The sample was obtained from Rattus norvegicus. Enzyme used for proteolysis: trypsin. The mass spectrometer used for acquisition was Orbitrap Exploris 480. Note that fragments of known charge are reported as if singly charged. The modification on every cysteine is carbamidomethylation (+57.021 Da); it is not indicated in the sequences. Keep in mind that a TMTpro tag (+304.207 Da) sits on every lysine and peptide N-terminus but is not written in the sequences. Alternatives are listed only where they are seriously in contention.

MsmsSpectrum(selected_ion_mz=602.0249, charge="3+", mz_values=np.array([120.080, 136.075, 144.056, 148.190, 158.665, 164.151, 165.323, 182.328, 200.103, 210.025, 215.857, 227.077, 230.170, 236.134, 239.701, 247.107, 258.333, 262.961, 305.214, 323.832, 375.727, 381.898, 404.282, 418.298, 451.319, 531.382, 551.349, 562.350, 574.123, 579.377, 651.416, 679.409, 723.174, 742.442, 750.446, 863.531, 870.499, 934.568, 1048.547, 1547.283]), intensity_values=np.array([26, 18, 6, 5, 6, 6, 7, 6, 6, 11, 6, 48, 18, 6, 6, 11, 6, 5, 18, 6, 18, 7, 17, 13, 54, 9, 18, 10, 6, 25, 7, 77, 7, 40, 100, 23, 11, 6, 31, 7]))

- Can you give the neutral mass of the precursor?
  1803.053 Da, where the mass equals 3 times (m/z − 1.00728).

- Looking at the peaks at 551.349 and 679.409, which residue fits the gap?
  The gap amounts to 128.060; the matching residue is glutamine (Q) at residue mass 128.059.

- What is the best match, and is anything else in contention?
  1. VFQALAQYQK [very high, 99%]

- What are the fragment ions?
  120.08 immonium F, 136.08 immonium Y, 200.10 internal-QA, 305.21 cleaved tag, 404.28 b1, 451.32 y1, 551.35 b2, 562.35 y2-NH3, 579.38 y2, 651.42 a3, 679.41 b3, 742.44 y3, 750.45 b4, 863.53 b5, 870.50 y4, 934.57 b6

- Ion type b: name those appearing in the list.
  b1, b2, b3, b4, b5 and b6.

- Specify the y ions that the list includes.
  y1, y2, y3 and y4.

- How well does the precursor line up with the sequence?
  The calculated m/z comes out at 602.0253, for an error of -0.6 ppm.